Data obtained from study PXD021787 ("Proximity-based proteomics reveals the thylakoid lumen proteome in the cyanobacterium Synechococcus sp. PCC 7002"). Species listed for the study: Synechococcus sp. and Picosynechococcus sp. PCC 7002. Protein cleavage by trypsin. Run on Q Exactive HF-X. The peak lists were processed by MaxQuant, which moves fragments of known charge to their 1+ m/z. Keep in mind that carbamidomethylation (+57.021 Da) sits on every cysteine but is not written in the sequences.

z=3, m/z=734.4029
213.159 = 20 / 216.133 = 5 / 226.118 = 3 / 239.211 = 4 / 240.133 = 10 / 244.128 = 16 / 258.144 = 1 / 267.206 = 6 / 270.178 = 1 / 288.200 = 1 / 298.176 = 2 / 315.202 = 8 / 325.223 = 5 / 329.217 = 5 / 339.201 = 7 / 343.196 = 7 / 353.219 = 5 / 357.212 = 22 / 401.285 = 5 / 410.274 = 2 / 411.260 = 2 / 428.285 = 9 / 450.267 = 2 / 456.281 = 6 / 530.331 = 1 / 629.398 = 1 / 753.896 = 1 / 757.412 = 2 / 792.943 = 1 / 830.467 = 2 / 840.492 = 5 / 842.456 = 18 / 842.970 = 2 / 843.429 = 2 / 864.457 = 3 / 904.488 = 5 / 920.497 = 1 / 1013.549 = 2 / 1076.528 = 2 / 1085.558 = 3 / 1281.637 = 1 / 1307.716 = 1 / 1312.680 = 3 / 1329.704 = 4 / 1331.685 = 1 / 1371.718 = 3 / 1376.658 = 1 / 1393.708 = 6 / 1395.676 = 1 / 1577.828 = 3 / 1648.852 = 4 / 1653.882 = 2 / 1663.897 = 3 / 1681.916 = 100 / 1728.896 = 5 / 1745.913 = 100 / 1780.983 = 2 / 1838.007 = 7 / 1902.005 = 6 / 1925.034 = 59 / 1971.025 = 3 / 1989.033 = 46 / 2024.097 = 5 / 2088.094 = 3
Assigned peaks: none made
Sequences that fit: not identified